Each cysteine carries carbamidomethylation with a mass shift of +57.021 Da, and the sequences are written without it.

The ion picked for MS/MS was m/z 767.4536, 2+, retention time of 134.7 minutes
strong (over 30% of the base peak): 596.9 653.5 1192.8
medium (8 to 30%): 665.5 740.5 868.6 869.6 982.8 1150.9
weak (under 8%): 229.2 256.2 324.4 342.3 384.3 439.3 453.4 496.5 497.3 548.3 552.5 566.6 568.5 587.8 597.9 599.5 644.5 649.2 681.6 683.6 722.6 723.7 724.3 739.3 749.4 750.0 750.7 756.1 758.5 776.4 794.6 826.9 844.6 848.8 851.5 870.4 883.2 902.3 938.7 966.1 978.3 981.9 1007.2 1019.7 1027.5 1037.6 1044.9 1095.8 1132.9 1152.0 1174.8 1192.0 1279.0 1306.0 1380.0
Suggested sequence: DILPILEGSVIQTK[Label:13C(6)15N(2)]
Match confidence: 0.99
Modifications: a heavy SILAC label on K14; Chemical formula: C63[13C]6H120N14[15N]2O22; Calculated monoisotopic mass: 1532.8905 Da; Cleavages seen: 10 of 13; Protein match: ATP-dependent protease ATPase subunit HslU (hslU, A6QGF4); Taxon: Staphylococcus aureus; Neutral mass: 1532.893 Da; Residues the ladder does not order: D1-I2, P4-I5, T13-K14
Assignments:
- 384.3: y3
- 497.3: y4
- 683.6: y6
- 740.5: y7
- 869.6: y8
- 982.8: y9
- 1192.8: y11
- 596.9: y11^2
- 1306.0: y12
- 653.5: y12^2
- 342.3: b3
- 665.5: b6
- 794.6: b7
- 938.7: b9
- 1037.6: b10
- 1150.9: b11
- 1279.0: b12
- 644.5: y12-H2O^2
- 1019.7: b10-H2O
- 758.5: parent-H2O^2
- 870.4: y8 M+1
- 1152.0: b11 M+1

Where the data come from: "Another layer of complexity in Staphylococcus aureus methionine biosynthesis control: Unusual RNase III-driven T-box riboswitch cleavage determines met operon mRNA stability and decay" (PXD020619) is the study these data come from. organism=Staphylococcus aureus subsp. aureus str. Newman. Protease used: trypsin. Fragmentation mode: CID. Fragments were measured at unit resolution, so match them within 0.5 m/z.